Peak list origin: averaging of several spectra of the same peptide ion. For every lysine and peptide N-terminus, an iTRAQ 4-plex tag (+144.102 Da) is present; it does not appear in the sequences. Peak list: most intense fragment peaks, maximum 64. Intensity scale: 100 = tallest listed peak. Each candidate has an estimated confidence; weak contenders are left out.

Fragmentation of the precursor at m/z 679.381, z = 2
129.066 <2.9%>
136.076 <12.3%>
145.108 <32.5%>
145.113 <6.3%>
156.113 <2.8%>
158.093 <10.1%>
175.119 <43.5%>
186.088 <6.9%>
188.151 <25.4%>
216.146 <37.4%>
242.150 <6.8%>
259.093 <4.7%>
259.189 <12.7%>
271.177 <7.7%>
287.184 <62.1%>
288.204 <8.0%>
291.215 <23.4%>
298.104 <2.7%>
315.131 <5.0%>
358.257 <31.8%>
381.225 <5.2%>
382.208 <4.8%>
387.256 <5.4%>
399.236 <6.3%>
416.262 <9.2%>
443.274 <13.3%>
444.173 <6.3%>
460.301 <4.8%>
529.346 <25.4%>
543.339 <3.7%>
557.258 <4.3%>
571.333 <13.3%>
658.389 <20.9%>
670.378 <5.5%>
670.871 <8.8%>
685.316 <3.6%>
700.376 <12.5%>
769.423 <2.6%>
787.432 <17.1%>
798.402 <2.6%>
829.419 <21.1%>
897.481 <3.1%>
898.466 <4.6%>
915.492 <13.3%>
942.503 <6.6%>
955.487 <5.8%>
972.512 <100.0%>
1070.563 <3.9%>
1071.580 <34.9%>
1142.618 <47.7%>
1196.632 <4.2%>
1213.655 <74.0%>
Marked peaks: cleaved tag at 145.108; y1-NH3 at 158.093; y1 at 175.119; int. GQ at 186.088; a1 at 188.151; b1 at 216.146; int. IQ at 242.150; int. EE at 259.093; a2 at 259.189; y2-NH3 at 271.177; b2 at 287.184; y2 at 288.204; int. GQE at 315.131; a3 at 358.257; y3-NH3 at 399.236; y3 at 416.262; b4 at 443.274; int. GQEE at 444.173; y4 at 529.346; a5 at 543.339; b5 at 571.333; y5 at 658.389; prec-H2O^2+ at 670.378; prec-NH3^2+ at 670.871; b6 at 700.376; y6-H2O at 769.423; y6 at 787.432; b7 at 829.419; y7-H2O at 897.481; y7-NH3 at 898.466; y7 at 915.492; b8 at 942.503; y8-NH3 at 955.487; y8 at 972.512; b9 at 1070.563; y9 at 1071.580; y10 at 1142.618
Likeliest peptide: AAVGQEEIQLR
ID confidence: 99%
PTMs: only the fixed ones
Elemental formula: C55[13C]3H100N17[15N]O19
Backbone bonds with an ion: 10 of 10

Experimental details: The sample under study is from Plasmodium falciparum. Ions fragmented via HCD.